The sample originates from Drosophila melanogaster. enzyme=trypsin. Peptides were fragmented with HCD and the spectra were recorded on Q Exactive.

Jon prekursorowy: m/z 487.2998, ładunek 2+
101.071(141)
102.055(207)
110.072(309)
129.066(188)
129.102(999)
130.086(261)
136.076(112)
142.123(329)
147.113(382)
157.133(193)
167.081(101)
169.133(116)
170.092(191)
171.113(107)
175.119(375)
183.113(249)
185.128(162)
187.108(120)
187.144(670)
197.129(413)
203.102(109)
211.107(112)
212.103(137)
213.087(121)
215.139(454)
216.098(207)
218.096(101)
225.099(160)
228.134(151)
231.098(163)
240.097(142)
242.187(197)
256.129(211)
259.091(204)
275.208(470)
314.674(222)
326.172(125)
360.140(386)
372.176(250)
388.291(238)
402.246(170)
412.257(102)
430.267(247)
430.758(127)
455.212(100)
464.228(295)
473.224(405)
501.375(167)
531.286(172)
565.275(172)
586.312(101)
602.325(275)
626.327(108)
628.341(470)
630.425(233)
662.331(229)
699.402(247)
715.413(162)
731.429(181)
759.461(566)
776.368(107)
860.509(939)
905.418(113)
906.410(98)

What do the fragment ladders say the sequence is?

The neutral mass of the precursor (m/z 487.2998, 2+) is 972.585 Da.

Series: y; read from: C-terminus; start: water plus a proton (19.018):
y1 147.113: +128.095 = K
y2 275.208: +128.095 = K
y3 388.291: +113.083 = L/I
y4 501.375: +113.084 = L/I
y5 630.425: +129.050 = E
y6 759.461: +129.036 = E
y7 860.509: +101.048 = T
MH+ exceeds the last y ion by 113.08, corresponding to L/I

Reading from the N-terminal end, the b series starts at a proton (1.007):
b2 215.139: +214.132 = a gap, perhaps L/I + T
b4 473.224: +258.085 = tentatively E + E
b5 586.312: +113.088 = L/I
Remaining mass between the last b ion and MH+ - H2O: 369.27 = a gap, not read here

The peptide that matches is ITEEIIKK, with a calculated mass of 972.586 Da. Telling L from I takes more than these masses.

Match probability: 0.99
Labelled peaks:
102.055 immonium E
129.102 y1-H2O
130.086 y1-NH3
147.113 y1
187.144 a2
197.129 b2-H2O
215.139 b2
275.208 y2
326.172 b3-H2O
360.140 internal TEE
372.176 internal EEI
388.291 y3
430.758 y7²⁺
455.212 b4-H2O
473.224 b4
501.375 y4
586.312 b5
630.425 y5
759.461 y6
860.509 y7